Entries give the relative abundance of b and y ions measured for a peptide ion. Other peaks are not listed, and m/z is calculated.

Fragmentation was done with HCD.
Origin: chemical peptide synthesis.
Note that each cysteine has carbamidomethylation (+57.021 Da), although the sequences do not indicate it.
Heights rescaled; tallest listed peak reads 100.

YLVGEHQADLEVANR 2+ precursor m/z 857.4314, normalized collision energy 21
175.119 8 y1
277.155 20 b2
289.162 6 y2
360.199 17 y3
459.267 27 y4
562.287 18 b5
576.791 30 y10(2+)
588.310 14 y5
641.313 7 y11(2+)
669.823 76 y12(2+)
699.346 31 b6
701.394 48 y6
719.358 100 y13(2+)
775.900 11 y14(2+)
816.421 16 y7
827.405 34 b7
887.458 37 y8
898.442 13 b8
1013.469 36 b9
1015.517 33 y9
1126.553 9 b10
1152.576 42 y10
1255.595 20 b11
1338.640 17 y12
1354.664 19 b12
1425.701 13 b13

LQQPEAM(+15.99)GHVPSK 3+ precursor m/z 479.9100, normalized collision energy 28
147.113 14 y1
242.150 54 b2
331.198 39 y3
370.208 12 b3
421.713 5 y8(2+)
534.761 100 y10(2+)
598.790 14 y11(2+)

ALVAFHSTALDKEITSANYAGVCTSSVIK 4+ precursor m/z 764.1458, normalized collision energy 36
147.113 41 y1
185.128 53 b2
260.197 28 y2
284.197 35 b3
355.234 19 b4
359.265 10 y3
397.707 13 y7(2+)
446.297 21 y4
502.302 4 b5
533.329 27 y5
634.377 44 y6
639.361 25 b6
692.367 20 b13(2+)
719.368 4 y20(3+)
726.393 14 b7
748.909 10 b14(2+)
794.408 100 y7
799.433 10 b15(2+)
807.402 5 b23(3+)
827.441 19 b8
893.476 15 y8
898.478 28 b9
900.446 6 y17(2+)
900.450 6 y25(3+)
935.489 20 b18(2+)
950.498 85 y9
1011.562 27 b10
1021.535 24 y10
1126.589 32 b11
1184.598 5 y11
1254.684 5 b12
1383.727 4 b13

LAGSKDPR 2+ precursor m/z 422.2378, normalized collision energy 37
175.119 47 y1
185.128 1 b2
242.150 15 b3
272.172 1 y2
602.326 100 y5
730.384 25 y7

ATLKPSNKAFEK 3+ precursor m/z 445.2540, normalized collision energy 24
147.113 16 y1
173.092 31 b2
247.634 1 y4(2+)
276.155 3 y2
286.176 1 b3
311.682 5 y5(2+)
356.703 1 b7(2+)
368.703 3 y6(2+)
414.271 2 b4
420.751 4 b8(2+)
423.224 16 y3
456.269 9 b9(2+)
460.745 51 y8(2+)
494.261 42 y4
524.793 42 y9(2+)
581.335 100 y10(2+)
594.325 14 b11(2+)
598.356 3 b6
622.356 5 y5
631.859 49 y11(2+)
712.399 6 b7
736.399 1 y6
823.431 2 y7
840.494 2 b8
920.484 31 y8

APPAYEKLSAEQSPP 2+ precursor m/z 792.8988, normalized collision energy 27
116.071 5 y1
169.097 10 b2
213.123 100 y2
266.150 2 b3
300.155 10 y3
337.187 3 b4
500.250 2 b5
629.293 2 b6
660.328 11 y12(2+)
686.841 4 b13(2+)
708.854 3 y13(2+)
735.367 6 b14(2+)
757.380 10 y14(2+)
757.388 10 b7
870.472 2 b8
957.504 4 b9
1028.541 2 b10
1085.547 3 y10
1157.584 3 b11
1248.611 2 y11
1285.642 7 b12
1372.674 31 b13
1416.701 9 y13

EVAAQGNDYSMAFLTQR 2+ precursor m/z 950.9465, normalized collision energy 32
175.119 16 y1
229.118 20 b2
300.155 23 b3
303.178 11 y2
404.225 30 y3
517.309 19 y4
616.292 4 y10(2+)
664.378 33 y5
735.415 29 y6
866.455 28 y7
953.487 50 y8
1116.551 49 y9
1166.478 3 b11
1231.578 27 y10
1345.620 23 y11
1402.642 100 y12
1530.701 22 y13
1601.738 12 y14
1672.775 9 y15

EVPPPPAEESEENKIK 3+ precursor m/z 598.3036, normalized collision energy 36
147.113 19 y1
229.118 13 b2
260.197 12 y2
388.292 2 y3
424.230 7 y7(2+)
488.751 2 y8(2+)
502.335 10 y4
553.272 9 y9(2+)
631.377 16 y5
637.317 33 y11(2+)
685.844 100 y12(2+)
734.370 52 y13(2+)
760.420 12 y6
782.896 16 y14(2+)
847.452 22 y7
976.495 4 y8
1105.537 2 y9
1176.574 4 y10
1273.627 10 y11
1370.680 15 y12

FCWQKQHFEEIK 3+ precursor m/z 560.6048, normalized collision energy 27
147.113 18 y1
260.197 44 y2
308.106 40 b2
333.179 1 y5(2+)
389.239 2 y3
401.708 6 y6(2+)
439.703 1 b6(2+)
465.738 1 y7(2+)
508.232 9 b7(2+)
518.282 6 y4
529.785 11 y8(2+)
581.766 6 b8(2+)
593.814 10 y9(2+)
622.244 2 b4
646.287 9 b9(2+)
665.350 14 y5
686.854 100 y10(2+)
710.809 56 b10(2+)
750.339 1 b5
766.869 36 y11(2+)
802.409 7 y6
878.398 2 b6
930.468 3 y7
1015.457 1 b7
1058.563 4 y8
1162.525 1 b8
1186.621 1 y9
1420.610 1 b10